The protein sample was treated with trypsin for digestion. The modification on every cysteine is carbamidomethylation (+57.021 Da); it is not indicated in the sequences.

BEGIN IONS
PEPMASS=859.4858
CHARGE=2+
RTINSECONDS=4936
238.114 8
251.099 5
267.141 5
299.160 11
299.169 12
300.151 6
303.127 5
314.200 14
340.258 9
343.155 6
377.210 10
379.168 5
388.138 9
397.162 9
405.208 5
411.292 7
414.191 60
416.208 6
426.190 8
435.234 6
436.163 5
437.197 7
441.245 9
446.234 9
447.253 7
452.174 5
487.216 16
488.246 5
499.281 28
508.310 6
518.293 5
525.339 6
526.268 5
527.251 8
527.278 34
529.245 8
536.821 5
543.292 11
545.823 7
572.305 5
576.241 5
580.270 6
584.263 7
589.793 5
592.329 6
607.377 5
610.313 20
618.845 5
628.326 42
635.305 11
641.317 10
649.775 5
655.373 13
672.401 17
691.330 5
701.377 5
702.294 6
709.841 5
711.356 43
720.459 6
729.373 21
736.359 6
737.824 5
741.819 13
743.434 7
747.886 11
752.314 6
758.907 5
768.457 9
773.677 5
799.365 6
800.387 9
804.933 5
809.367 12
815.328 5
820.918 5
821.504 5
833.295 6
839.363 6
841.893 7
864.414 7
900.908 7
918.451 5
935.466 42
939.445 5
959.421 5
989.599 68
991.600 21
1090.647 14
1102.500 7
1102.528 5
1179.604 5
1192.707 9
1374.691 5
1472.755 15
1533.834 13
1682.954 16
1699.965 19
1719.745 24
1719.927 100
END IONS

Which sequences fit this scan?
AINDLTTPATLAYLLK
Confidence: 99%

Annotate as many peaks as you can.
299.169 = b3; 300.151 = int TTP; 397.162 = b4-NH3; 414.191 = b4; 499.281 = a5; 527.278 = b5; 536.821 = y10-H2O^2; 545.823 = y10^2; 607.377 = y5; 610.313 = b6-H2O; 628.326 = b6; 701.377 = a7; 711.356 = b7-H2O; 720.459 = y6; 729.373 = b7; 758.907 = y14-NH3^2; 821.504 = y7; 989.599 = y9; 1090.647 = y10; 1533.834 = y14

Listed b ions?
b3, b4, b5, b6 and b7.

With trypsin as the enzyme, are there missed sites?
Count: 0.

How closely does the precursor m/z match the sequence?
The calculated value is m/z 859.4904, and the resulting error is -5.3 ppm.